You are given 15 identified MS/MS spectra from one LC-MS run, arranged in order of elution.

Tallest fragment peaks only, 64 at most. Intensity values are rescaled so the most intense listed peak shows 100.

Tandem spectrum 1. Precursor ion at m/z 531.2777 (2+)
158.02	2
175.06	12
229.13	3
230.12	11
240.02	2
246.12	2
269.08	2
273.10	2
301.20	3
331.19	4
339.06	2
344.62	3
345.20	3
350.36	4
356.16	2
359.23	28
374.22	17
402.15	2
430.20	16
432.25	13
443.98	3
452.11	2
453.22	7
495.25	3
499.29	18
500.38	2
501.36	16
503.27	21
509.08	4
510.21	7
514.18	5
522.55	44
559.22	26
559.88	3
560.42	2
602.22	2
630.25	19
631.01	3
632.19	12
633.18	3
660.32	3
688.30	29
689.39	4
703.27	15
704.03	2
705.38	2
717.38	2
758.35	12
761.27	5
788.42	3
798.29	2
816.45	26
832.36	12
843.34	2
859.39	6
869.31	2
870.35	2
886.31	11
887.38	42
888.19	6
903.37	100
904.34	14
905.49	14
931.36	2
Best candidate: (tmt)-EAEEQAR (0.99)
Elemental formula: C40[13C]4H73N12[15N]O17
Share of listed intensity explained: 51%
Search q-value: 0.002
Taxon: Escherichia coli
Marked peaks: 175.06 -> y1, 246.12 -> y2, 374.22 -> y3, 503.27 -> y4, 632.19 -> y5, 703.27 -> y6, 359.23 -> b1, 430.20 -> b2, 559.22 -> b3, 688.30 -> b4, 816.45 -> b5, 887.38 -> b6, 158.02 -> y1-17, 229.13 -> y2-17, 356.16 -> y3-18, 798.29 -> b5-18, 870.35 -> b6-17, 331.19 -> a1, 402.15 -> a2, 660.32 -> a4, 788.42 -> a5, 859.39 -> a6, 522.55 -> precursor-18^2, 633.18 -> y5 13C, 689.39 -> b4 13C, 888.19 -> b6 13C

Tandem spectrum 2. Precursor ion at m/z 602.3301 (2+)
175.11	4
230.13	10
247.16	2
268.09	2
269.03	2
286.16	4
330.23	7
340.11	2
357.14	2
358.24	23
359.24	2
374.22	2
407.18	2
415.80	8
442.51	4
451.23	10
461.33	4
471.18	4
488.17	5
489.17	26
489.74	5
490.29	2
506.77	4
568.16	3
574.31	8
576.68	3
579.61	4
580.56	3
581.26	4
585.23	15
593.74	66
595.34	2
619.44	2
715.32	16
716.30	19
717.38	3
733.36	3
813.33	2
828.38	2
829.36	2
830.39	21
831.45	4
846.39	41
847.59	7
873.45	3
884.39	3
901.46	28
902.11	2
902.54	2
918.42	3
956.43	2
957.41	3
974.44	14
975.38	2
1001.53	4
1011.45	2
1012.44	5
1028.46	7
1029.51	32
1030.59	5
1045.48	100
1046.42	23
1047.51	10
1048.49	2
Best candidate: (tmt)-QMLNNAQR (0.99)
Elemental formula: C46[13C]4H87N16[15N]O15S
Share of listed intensity explained: 59%
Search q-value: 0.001
Taxon: Escherichia coli
Marked peaks: 175.11 -> y1, 374.22 -> y3, 488.17 -> y4, 715.32 -> y6, 846.39 -> y7, 358.24 -> b1, 489.17 -> b2, 716.30 -> b4, 830.39 -> b5, 901.46 -> b6, 1029.51 -> b7, 286.16 -> y2-17, 357.14 -> y3-17, 828.38 -> y7-18, 813.33 -> b5-17, 884.39 -> b6-17, 1011.45 -> b7-18, 1012.44 -> b7-17, 330.23 -> a1, 461.33 -> a2, 574.31 -> a3, 873.45 -> a6, 1001.53 -> a7, 585.23 -> b3-17 or y5-17, 593.74 -> precursor-18^2, 359.24 -> b1 13C, 717.38 -> b4 13C, 831.45 -> b5 13C, 847.59 -> y7 13C, 1030.59 -> b7 13C

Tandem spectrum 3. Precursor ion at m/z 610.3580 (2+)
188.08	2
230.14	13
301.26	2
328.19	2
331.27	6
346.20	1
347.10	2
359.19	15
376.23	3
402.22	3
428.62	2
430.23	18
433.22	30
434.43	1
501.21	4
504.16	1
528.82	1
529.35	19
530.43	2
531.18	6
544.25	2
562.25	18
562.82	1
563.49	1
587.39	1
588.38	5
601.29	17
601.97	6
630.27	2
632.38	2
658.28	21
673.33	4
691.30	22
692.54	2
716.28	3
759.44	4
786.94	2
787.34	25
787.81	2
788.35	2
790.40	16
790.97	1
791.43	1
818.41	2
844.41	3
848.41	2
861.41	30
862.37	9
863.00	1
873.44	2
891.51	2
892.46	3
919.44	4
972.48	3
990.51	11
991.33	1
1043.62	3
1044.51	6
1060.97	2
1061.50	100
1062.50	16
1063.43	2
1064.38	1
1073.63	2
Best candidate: (tmt)-EAVEEGK(tmt) (0.99)
Elemental formula: C47[13C]8H92N10[15N]2O18
Share of listed intensity explained: 53%
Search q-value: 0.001
Taxon: Escherichia coli
Marked peaks: 376.23 -> y1, 433.22 -> y2, 562.25 -> y3, 691.30 -> y4, 790.40 -> y5, 861.41 -> y6, 359.19 -> b1, 430.23 -> b2, 529.35 -> b3, 658.28 -> b4, 787.34 -> b5, 544.25 -> y3-18, 673.33 -> y4-18, 331.27 -> a1, 402.22 -> a2, 501.21 -> a3, 601.29 -> precursor-18^2, 530.43 -> b3 13C, 862.37 -> y6 13C

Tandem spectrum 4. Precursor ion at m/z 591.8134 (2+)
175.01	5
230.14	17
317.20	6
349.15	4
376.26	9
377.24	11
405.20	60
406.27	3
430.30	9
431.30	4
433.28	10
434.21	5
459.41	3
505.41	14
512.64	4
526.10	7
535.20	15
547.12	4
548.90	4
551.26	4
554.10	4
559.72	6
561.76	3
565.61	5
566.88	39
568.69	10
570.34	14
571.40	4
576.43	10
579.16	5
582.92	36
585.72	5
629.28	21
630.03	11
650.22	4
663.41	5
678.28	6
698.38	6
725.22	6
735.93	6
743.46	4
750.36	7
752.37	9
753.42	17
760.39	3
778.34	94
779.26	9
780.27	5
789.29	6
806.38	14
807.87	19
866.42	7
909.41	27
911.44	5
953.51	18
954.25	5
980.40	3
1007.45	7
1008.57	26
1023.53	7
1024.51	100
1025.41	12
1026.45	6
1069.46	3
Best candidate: (tmt)-FQASDMVR (0.99)
Elemental formula: C48[13C]4H84N13[15N]O15S
Share of listed intensity explained: 42%
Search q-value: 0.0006
Taxon: Escherichia coli
Marked peaks: 175.01 -> y1, 405.20 -> y3, 678.28 -> y6, 806.38 -> y7, 377.24 -> b1, 505.41 -> b2, 576.43 -> b3, 663.41 -> b4, 778.34 -> b5, 909.41 -> b6, 1008.57 -> b7, 789.29 -> y7-17, 760.39 -> b5-18, 349.15 -> a1, 750.36 -> a5, 582.92 -> precursor-18^2, 406.27 -> y3 13C, 779.26 -> b5 13C

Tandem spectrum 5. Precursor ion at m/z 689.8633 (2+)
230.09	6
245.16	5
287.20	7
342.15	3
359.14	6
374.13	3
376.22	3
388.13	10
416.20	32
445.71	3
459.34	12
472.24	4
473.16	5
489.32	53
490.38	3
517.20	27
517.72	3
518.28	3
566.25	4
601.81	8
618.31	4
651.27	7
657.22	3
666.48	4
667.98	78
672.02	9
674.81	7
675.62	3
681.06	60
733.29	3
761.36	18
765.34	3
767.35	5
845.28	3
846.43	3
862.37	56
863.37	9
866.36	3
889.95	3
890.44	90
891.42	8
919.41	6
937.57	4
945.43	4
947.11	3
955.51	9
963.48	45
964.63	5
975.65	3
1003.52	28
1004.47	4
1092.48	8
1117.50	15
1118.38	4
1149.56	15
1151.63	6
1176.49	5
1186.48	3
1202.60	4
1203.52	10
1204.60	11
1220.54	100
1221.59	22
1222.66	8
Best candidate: (tmt)-GETPFEINSR (0.99)
Elemental formula: C57[13C]4H96N15[15N]O20
Share of listed intensity explained: 58%
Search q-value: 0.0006
Taxon: Escherichia coli
Marked peaks: 376.22 -> y3, 618.31 -> y5, 765.34 -> y6, 862.37 -> y7, 963.48 -> y8, 1092.48 -> y9, 287.20 -> b1, 416.20 -> b2, 517.20 -> b3, 761.36 -> b5, 890.44 -> b6, 1003.52 -> b7, 1117.50 -> b8, 1204.60 -> b9, 245.16 -> y2-17, 359.14 -> y3-17, 472.24 -> y4-17, 945.43 -> y8-18, 1186.48 -> b9-18, 388.13 -> a2, 489.32 -> y4 or a3, 681.06 -> precursor-18^2, 863.37 -> y7 13C, 891.42 -> b6 13C, 964.63 -> y8 13C, 1004.47 -> b7 13C, 1118.38 -> b8 13C

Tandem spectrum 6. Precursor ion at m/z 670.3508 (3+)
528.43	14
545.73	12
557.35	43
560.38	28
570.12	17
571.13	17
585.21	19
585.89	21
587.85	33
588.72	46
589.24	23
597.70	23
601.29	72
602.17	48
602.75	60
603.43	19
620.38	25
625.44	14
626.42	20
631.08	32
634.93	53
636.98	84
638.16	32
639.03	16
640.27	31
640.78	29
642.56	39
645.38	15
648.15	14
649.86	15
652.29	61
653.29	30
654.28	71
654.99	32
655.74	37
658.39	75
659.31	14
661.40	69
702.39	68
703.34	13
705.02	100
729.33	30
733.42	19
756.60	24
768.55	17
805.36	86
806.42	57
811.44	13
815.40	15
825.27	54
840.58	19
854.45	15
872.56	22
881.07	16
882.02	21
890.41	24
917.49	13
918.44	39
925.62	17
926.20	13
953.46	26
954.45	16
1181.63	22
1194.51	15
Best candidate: (tmt)-NIYIDDSSGLTPTEVR (0.90)
Elemental formula: C84[13C]4H142N21[15N]O31
Share of listed intensity explained: 24%
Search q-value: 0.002
Taxon: Escherichia coli
Marked peaks: 601.29 -> y5, 702.39 -> y6, 815.40 -> y7, 872.56 -> y8, 620.38 -> b3, 733.42 -> b4, 1194.51 -> b9, 597.70 -> b9^2, 654.28 -> b10^2, 705.02 -> b11^2, 918.44 -> b15^2, 603.43 -> b3-17, 703.34 -> y6 13C

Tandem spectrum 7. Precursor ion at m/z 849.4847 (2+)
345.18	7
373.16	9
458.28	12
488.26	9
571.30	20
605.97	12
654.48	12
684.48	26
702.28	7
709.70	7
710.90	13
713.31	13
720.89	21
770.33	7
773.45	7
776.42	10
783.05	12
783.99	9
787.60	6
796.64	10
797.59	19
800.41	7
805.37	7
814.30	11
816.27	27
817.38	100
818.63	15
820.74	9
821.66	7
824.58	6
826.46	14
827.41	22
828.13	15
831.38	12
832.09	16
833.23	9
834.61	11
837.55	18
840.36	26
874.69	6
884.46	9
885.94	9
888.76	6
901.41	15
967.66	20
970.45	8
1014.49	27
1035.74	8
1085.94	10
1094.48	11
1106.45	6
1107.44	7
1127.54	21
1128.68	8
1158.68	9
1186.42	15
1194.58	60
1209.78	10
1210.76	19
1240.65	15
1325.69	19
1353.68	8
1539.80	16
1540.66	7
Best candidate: (tmt)-DILIISTPQDTPR (0.99)
Elemental formula: C72[13C]4H129N18[15N]O24
Share of listed intensity explained: 34%
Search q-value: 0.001
Taxon: Escherichia coli
Marked peaks: 373.16 -> y3, 488.26 -> y4, 713.31 -> y6, 814.30 -> y7, 901.41 -> y8, 1014.49 -> y9, 1127.54 -> y10, 1240.65 -> y11, 1353.68 -> y12, 345.18 -> b1, 458.28 -> b2, 571.30 -> b3, 684.48 -> b4, 797.59 -> b5, 884.46 -> b6, 1210.76 -> b9, 1325.69 -> b10, 967.66 -> b7-18, 840.36 -> precursor-18^2, 1128.68 -> y10 13C

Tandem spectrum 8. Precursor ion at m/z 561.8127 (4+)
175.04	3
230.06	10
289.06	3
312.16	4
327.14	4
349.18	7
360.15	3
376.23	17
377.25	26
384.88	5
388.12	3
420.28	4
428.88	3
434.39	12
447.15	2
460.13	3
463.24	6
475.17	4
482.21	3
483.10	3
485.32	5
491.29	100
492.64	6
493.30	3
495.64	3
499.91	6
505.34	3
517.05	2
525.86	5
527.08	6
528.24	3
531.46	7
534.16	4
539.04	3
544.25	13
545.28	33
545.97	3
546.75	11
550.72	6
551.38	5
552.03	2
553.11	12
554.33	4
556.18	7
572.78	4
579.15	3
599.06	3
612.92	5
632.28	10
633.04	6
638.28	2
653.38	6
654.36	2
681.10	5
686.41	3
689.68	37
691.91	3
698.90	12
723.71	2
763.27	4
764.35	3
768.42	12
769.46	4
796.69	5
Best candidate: (tmt)-LGPGVDVNYMLHTQNK(tmt) (0.99)
Elemental formula: C94[13C]8H164N24[15N]2O28S
Share of listed intensity explained: 39%
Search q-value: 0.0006
Taxon: Escherichia coli
Marked peaks: 376.23 -> y1, 632.28 -> y8^2, 689.68 -> y9^2, 653.38 -> b5, 768.42 -> b6, 434.39 -> b7^2, 491.29 -> b8^2, 654.36 -> b5 13C, 769.46 -> b6 13C

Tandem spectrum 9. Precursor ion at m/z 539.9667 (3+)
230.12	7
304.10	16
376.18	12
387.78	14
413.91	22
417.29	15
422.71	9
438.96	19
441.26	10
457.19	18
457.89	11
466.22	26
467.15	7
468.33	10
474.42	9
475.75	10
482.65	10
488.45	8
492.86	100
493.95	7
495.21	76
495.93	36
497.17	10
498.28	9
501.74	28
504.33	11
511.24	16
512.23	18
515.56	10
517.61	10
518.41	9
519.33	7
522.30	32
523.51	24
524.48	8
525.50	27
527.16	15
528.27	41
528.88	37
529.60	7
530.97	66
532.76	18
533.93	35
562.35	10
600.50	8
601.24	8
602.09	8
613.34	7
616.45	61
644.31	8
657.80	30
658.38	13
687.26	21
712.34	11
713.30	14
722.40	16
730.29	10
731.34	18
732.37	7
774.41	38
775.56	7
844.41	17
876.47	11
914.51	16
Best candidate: (tmt)-IDWSLSAAQLER (0.99)
Elemental formula: C69[13C]4H117N18[15N]O22
Share of listed intensity explained: 42%
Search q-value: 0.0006
Taxon: Escherichia coli
Marked peaks: 304.10 -> y2, 417.29 -> y3, 687.26 -> y6, 774.41 -> y7, 387.78 -> y7^2, 644.31 -> b3, 731.34 -> b4, 844.41 -> b5, 466.22 -> b6^2, 501.74 -> b7^2, 601.24 -> b9^2, 657.80 -> b10^2, 722.40 -> b11^2, 492.86 -> b7-18^2, 528.27 -> b8-18^2 or y4-17, 616.45 -> y5 or a3, 713.30 -> b4-18 or b11-18^2, 533.93 -> precursor-18^3, 732.37 -> b4 13C, 775.56 -> y7 13C

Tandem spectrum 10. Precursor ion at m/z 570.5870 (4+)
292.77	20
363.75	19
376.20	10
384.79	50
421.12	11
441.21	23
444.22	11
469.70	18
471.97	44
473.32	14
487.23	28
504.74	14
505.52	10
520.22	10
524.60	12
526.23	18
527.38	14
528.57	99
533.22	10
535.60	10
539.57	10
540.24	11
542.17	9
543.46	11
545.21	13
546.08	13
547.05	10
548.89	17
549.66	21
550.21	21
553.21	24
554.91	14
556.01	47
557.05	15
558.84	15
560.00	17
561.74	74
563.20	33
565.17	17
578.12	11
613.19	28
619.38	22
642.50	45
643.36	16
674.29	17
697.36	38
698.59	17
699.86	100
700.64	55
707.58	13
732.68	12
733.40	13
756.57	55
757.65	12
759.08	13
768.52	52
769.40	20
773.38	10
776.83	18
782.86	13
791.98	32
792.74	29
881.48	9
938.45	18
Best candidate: (tmt)-GSLPIALDEVITDGHK(tmt)R (0.99)
Elemental formula: C95[13C]8H173N25[15N]2O30
Share of listed intensity explained: 38%
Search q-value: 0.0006
Taxon: Escherichia coli
Marked peaks: 471.97 -> y6^2, 578.12 -> y8^2, 642.50 -> y9^2, 699.86 -> y10^2, 756.57 -> y11^2, 791.98 -> y12^2, 487.23 -> b3, 697.36 -> b5, 768.52 -> b6, 881.48 -> b7, 563.20 -> b9^2, 528.57 -> y12^3 or y7^2, 769.40 -> b6 13C

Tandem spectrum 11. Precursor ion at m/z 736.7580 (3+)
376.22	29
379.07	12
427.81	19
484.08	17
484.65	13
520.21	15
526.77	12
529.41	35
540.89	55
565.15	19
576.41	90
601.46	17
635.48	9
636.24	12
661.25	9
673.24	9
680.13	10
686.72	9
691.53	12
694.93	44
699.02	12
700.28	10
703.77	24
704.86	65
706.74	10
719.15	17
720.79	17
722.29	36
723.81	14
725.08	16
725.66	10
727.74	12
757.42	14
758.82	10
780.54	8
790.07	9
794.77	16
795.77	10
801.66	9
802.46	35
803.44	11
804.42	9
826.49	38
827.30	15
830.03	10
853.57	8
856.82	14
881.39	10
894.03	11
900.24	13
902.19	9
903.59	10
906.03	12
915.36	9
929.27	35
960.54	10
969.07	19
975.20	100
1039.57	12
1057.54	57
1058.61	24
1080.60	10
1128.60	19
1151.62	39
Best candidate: (tmt)-DIVHC(cam)LIAPGTPLSEK(tmt) (0.99)
Elemental formula: C93[13C]8H168N22[15N]2O28S
Share of listed intensity explained: 42%
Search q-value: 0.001
Taxon: Escherichia coli
Marked peaks: 376.22 -> y1, 802.46 -> y5, 903.59 -> y6, 960.54 -> y7, 1057.54 -> y8, 1128.60 -> y9, 826.49 -> y13^2, 427.81 -> b5^2, 1080.60 -> b7, 540.89 -> b7^2, 1151.62 -> b8, 576.41 -> b8^2, 703.77 -> b11^2, 694.93 -> b11-18^2, 529.41 -> y8^2 or a3, 803.44 -> y5 13C, 1058.61 -> y8 13C

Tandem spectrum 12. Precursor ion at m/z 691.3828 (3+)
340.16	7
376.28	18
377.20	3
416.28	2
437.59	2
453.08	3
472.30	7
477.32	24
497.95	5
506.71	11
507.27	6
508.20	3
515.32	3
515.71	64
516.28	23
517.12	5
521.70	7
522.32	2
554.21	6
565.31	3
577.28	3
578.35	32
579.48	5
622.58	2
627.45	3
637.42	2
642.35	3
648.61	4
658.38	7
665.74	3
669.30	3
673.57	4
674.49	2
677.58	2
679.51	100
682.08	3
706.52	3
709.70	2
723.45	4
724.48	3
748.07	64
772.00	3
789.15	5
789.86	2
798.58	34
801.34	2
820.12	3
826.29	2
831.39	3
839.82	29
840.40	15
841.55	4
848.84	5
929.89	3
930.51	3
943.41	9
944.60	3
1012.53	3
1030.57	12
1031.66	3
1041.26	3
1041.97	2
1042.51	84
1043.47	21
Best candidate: (tmt)-WPEWDVPGGQLTTK(tmt) (0.99)
Elemental formula: C91[13C]8H148N20[15N]2O26
Share of listed intensity explained: 60%
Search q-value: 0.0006
Taxon: Escherichia coli
Marked peaks: 376.28 -> y1, 477.32 -> y2, 578.35 -> y3, 1030.57 -> y8, 515.71 -> y8^2, 565.31 -> y9^2, 416.28 -> b1, 642.35 -> b3, 943.41 -> b5, 1042.51 -> b6, 748.07 -> b11^2, 798.58 -> b12^2, 506.71 -> y8-18^2, 839.82 -> b13-18^2, 377.20 -> y1 13C, 579.48 -> y3 13C, 944.60 -> b5 13C, 1031.66 -> y8 13C, 1043.47 -> b6 13C

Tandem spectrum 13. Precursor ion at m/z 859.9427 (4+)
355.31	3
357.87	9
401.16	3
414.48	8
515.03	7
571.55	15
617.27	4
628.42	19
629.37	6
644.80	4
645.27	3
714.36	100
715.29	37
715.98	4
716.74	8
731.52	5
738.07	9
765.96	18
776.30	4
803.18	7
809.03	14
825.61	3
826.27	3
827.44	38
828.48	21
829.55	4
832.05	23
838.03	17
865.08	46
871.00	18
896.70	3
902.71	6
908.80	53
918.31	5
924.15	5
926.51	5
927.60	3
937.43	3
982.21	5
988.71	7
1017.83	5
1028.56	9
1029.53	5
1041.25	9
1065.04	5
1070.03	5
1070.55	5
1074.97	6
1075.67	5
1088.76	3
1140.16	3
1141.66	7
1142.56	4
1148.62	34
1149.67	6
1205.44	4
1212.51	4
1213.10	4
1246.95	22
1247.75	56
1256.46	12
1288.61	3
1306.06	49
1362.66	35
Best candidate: (tmt)-VVSLPSTDIFDAQDEEYRESVLPSNVAAR (0.99)
Elemental formula: C147[13C]4H239N38[15N]O52
Share of listed intensity explained: 57%
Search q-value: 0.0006
Taxon: Escherichia coli
Marked peaks: 617.27 -> y6, 714.36 -> y7, 357.87 -> y7^2, 827.44 -> y8, 414.48 -> y8^2, 926.51 -> y9, 731.52 -> y13^2, 982.21 -> y17^2, 1074.97 -> y19^2, 1148.62 -> y20^2, 628.42 -> b4, 1028.56 -> b8, 1141.66 -> b9, 1288.61 -> b10, 738.07 -> b12^2, 924.15 -> b15^2, 988.71 -> b16^2, 1070.03 -> b17^2, 1212.51 -> b19^2, 1256.46 -> b20^2, 1306.06 -> b21^2, 1362.66 -> b22^2, 1246.95 -> b20-18^2, 571.55 -> b9^2 or y11^2, 629.37 -> b4 13C, 715.29 -> y7 13C, 828.48 -> y8 13C, 927.60 -> y9 13C, 1029.53 -> b8 13C

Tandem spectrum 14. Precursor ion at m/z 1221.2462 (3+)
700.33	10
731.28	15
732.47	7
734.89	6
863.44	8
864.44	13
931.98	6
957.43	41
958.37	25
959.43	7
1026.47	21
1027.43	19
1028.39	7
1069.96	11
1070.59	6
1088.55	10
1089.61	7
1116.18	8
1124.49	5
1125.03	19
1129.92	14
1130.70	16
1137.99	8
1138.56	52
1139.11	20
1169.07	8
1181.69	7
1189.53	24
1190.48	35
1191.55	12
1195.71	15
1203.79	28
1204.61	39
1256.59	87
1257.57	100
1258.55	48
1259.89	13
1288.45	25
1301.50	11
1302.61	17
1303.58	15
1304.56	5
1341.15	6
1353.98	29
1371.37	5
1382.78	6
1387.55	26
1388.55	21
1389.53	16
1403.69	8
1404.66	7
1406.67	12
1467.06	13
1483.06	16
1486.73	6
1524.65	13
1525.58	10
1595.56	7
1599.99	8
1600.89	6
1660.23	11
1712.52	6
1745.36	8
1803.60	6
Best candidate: (tmt)-QENVYYYITTLNENYHMPAMPEGAEEGIR (0.90)
Elemental formula: C159[13C]4H242N39[15N]O52S2
Share of listed intensity explained: 40%
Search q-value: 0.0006
Taxon: Escherichia coli
Marked peaks: 731.28 -> y7, 957.43 -> y9, 1088.55 -> y10, 1256.59 -> y12, 1387.55 -> y13, 1524.65 -> y14, 1129.92 -> y20^2, 700.33 -> b4, 863.44 -> b5, 1026.47 -> b6, 1189.53 -> b7, 1302.61 -> b8, 1403.69 -> b9, 1069.96 -> b15^2, 1137.99 -> b16^2, 1203.79 -> b17^2, 1486.73 -> b10-18, 732.47 -> y7 13C, 958.37 -> y9 13C, 1089.61 -> y10 13C, 1303.58 -> b8 13C, 1388.55 -> y13 13C, 1404.66 -> b9 13C, 1525.58 -> y14 13C

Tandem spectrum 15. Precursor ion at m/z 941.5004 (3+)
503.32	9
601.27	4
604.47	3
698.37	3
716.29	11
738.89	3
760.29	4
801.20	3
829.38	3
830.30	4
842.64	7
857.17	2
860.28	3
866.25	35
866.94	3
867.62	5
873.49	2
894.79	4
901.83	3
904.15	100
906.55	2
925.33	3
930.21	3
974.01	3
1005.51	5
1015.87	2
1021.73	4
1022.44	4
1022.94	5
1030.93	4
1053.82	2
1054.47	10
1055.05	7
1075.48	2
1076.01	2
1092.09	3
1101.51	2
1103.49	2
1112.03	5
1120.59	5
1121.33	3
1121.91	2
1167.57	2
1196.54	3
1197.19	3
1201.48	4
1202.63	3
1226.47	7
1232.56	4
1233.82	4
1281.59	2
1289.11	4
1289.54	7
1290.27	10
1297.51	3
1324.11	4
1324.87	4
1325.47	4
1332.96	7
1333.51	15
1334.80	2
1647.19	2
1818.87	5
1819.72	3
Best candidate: (tmt)-AANDDLLNSFWLLDSEK(tmt)GEAR (0.99)
Elemental formula: C119[13C]8H198N30[15N]2O40
Share of listed intensity explained: 17%
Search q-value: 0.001
Taxon: Escherichia coli
Marked peaks: 1005.51 -> y7, 503.32 -> y7^2, 1120.59 -> y8, 1054.47 -> y16^2, 601.27 -> b4, 716.29 -> b5, 829.38 -> b6, 738.89 -> b11^2, 1289.11 -> b19^2, 1324.87 -> b20^2, 1103.49 -> y8-17, 698.37 -> b5-18

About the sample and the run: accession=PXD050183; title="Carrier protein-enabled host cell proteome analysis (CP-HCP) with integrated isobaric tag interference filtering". Source species: Escherichia coli. Recorded for this sample: strain: DH5-alpha; material: cell lysate digest; medium: LB broth. Protein cleavage by trypsin. Instrument and fragmentation method: Orbitrap Fusion, CID. The fragment scans are low resolution (about ±0.5 m/z).